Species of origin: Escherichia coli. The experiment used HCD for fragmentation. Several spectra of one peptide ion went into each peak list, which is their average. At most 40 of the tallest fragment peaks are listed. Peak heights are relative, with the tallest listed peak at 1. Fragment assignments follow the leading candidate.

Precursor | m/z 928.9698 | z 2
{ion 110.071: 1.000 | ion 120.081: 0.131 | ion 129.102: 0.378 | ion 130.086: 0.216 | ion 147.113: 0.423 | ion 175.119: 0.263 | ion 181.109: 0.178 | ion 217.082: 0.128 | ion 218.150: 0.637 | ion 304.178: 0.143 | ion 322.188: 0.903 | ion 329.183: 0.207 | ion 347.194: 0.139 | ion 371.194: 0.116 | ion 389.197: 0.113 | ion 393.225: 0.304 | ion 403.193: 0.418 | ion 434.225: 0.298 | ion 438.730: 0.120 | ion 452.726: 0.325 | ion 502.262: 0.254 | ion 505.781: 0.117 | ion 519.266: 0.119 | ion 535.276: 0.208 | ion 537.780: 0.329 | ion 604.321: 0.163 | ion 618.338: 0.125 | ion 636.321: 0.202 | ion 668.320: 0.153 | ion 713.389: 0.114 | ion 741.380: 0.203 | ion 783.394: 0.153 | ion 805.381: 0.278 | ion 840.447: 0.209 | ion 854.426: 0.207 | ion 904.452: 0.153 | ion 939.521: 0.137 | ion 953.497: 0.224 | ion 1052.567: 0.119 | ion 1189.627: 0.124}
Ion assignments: 147.113 = y1 | 218.150 = y2 | 347.194 = y3 | 434.225 = y4 | 535.276 = y5 | 636.321 = y6 | 783.394 = y7 | 854.426 = y8 | 953.497 = y9 | 1052.567 = y10 | 1189.627 = y11 | 322.188 = b3 | 393.225 = b4 | 668.320 = b7 | 805.381 = b8 | 904.452 = b9 | 452.726 = b9(2+) | 502.262 = b10(2+) | 537.780 = b11(2+) | 129.102 = y1-H2O | 130.086 = y1-NH3 | 329.183 = y3-H2O | 304.178 = b3-H2O | 604.321 = b7-CH4SO | 741.380 = b8-CH4SO | 840.447 = b9-CH4SO | 939.521 = b10-CH4SO | 217.082 = internal SE | 110.071 = H immonium | 120.081 = F immonium
Call: LAHAM[Oxidation]GAHVVAFTTSEAK - very strong, 99%
Molecular formula: C81H129N23O25S
Bonds covered: 13 of 17